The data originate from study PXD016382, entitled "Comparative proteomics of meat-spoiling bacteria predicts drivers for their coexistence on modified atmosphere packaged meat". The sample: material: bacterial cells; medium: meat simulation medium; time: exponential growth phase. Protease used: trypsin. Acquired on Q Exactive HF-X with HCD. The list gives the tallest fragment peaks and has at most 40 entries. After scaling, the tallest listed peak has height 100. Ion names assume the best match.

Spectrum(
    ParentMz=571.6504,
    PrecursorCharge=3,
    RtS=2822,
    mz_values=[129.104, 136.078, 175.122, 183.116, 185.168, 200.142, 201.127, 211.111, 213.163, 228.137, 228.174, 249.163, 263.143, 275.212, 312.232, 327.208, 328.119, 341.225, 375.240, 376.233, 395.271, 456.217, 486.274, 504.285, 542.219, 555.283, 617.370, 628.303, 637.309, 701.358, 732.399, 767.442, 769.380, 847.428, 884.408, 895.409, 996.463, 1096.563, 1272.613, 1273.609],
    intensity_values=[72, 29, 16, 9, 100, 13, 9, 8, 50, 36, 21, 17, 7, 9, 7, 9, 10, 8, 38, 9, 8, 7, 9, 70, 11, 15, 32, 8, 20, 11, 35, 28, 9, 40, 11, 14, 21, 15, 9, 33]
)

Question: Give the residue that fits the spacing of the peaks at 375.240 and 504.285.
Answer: The spacing comes out at 129.045. That corresponds to glutamate (E), residue mass 129.043.

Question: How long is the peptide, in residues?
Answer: Residues: 15.

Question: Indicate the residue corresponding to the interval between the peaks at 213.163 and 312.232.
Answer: gap=99.069; residue=valine (V); residue mass=99.068

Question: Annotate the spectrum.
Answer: y1 +R at 175.12; y3 +SI at 375.24; y4 +E at 504.29; y5 +L at 617.37; y6 +D at 732.40; y7 +D at 847.43; y11 at 1273.61; y11++ at 637.31; y12++ +K at 701.36; b2 +VI at 213.16; b3 +V at 312.23; b7 at 767.44; b10 +VDD at 1096.56; y4-H2O at 486.27; y11-H2O++ at 628.30; a2 at 185.17; int(SI-H2O) at 183.12; int(SI) at 201.13; int(VK) at 228.17; int(PDD) at 328.12; int(KPDD) at 456.22; int(PDDVD) at 542.22

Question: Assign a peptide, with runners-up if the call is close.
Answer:
* VIVKPDDVDDLESIR: 99%
Another precursor seems to contribute: INLVYLTSDSDTDKK (3+), giving b2 at 228.14; y2 at 275.21; b3 at 341.23; y8 at 895.41; y9 at 996.46; y11 at 1272.61